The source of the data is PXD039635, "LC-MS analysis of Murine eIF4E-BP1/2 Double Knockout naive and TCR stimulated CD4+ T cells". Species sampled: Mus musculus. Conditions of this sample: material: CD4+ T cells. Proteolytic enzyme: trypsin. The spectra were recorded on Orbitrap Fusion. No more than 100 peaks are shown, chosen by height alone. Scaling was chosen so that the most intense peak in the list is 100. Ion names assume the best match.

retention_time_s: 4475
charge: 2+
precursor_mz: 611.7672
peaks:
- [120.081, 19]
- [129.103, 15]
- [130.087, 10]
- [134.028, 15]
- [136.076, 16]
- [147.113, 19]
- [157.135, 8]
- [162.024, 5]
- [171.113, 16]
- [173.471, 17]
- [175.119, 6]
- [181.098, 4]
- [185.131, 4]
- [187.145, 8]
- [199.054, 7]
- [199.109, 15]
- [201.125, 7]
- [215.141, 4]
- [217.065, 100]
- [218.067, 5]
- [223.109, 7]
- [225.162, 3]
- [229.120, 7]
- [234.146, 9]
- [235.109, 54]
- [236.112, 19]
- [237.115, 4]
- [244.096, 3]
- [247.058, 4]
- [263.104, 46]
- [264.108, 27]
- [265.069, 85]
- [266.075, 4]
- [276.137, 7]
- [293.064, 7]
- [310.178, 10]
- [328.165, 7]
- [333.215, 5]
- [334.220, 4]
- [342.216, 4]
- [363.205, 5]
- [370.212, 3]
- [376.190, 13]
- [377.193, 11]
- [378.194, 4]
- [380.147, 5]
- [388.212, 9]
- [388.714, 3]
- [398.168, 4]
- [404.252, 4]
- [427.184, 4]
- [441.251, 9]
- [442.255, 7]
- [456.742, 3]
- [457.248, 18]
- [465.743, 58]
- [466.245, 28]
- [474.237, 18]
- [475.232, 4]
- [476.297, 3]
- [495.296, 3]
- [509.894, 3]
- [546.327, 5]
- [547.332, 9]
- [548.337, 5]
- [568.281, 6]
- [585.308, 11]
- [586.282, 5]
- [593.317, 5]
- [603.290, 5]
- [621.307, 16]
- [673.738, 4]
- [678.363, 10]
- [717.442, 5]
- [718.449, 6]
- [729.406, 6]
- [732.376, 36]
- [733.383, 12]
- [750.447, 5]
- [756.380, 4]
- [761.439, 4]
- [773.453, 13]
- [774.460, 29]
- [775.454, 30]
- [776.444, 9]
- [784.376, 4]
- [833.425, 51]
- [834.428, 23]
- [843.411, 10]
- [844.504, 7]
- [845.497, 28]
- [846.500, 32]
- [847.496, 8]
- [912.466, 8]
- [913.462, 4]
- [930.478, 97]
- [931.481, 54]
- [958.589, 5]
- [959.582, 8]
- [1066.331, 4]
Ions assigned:
* 147.113 = y1 +K
* 310.178 = y2 +Y
* 457.248 = y3 +F
* 585.308 = y4 +Q
* 732.376 = y5 +F
* 833.425 = y6 +T
* 930.478 = y7 +P
* 465.743 = y7^2+
* 293.064 = b2 +C(cm)M
* 129.103 = y1-18
* 130.087 = y1-17
* 568.281 = y4-17
* 912.466 = y7-18
* 456.742 = y7-18^2+
* 134.028 = a1
* 265.069 = a2
* 474.237 = PTFQ internal
* 621.307 = PTFQF internal
* 784.376 = PTFQFY internal
* 120.081 = Imm-F
* 136.076 = Imm-Y
* 266.075 = a2 13C
* 466.245 = y7^2+ 13C
* 733.383 = y5 13C
* 834.428 = y6 13C
* 913.462 = y7-18 13C
* 931.481 = y7 13C
Candidates, best first:
* C(cm)MPTFQFYK - 99%
PTMs: carboxymethylation on C1
Calculated monoisotopic mass: 1221.5199 Da
Bonds covered: 7 of 8
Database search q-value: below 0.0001
From protein: Thioredoxin (Txn, P10639)
Protein's organism: Mus musculus
Precursor neutral mass: 1221.520 Da
Stretches of unproven order: C1-M2
Apparently also in the isolation window: DFLAGGIAAAVSK (2+, m/z 610.34): y2 234.146, b2 263.104, y3 333.215, b3 376.190, y4 404.252, y6 546.327, y9 773.453